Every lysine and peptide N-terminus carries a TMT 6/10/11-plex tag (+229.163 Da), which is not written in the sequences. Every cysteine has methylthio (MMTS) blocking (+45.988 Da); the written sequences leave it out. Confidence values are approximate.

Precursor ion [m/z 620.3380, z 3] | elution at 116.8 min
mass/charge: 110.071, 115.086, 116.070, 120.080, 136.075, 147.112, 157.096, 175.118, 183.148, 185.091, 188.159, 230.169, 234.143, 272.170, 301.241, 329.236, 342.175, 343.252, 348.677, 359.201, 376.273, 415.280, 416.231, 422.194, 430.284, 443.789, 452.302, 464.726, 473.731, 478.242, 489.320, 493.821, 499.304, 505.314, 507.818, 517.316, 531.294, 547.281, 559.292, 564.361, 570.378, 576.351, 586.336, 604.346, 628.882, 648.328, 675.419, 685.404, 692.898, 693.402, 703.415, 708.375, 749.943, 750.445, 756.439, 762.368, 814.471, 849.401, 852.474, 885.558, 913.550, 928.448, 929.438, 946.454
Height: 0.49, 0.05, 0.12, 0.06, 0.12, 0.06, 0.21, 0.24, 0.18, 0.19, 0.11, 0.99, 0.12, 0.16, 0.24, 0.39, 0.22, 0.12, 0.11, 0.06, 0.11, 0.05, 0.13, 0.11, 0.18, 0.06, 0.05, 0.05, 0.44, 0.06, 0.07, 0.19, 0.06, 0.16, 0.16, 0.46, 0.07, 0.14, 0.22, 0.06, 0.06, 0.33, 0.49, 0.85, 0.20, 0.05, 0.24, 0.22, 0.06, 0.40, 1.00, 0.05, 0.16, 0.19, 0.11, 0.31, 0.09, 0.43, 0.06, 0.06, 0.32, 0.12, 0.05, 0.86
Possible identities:
1. VTSSVPLPSGGTSTPSR	99%
Calculated mass: 1857.9999 Da
Precursor error: -4.2 ppm
Explained intensity: 67%
Cleavages seen: 12 of 16
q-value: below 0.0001
Neutral mass: 1857.992 Da
Peak assignments:
157.10: int. PS-28
175.12: y1
185.09: int. PS
230.17: tag ion
301.24: a1
329.24: b1
342.18: y3-17
359.20: y3
430.28: b2
464.73: y10-18^2
473.73: y10^2
489.32: a3
499.30: b3-18
517.32: b3
547.28: y5
576.35: a4
586.34: b4-18
604.35: b4
648.33: y6
675.42: a5
685.40: b5-18
703.42: b5
762.37: y8
849.40: y9
885.56: a7
913.55: b7
928.45: y10-18
946.45: y10

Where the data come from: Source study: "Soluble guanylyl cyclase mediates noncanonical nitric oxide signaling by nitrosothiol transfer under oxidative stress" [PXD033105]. Species listed for the study: Mus musculus and Rattus norvegicus. The digestion used trypsin. What were the spectra measured on? Q Exactive HF.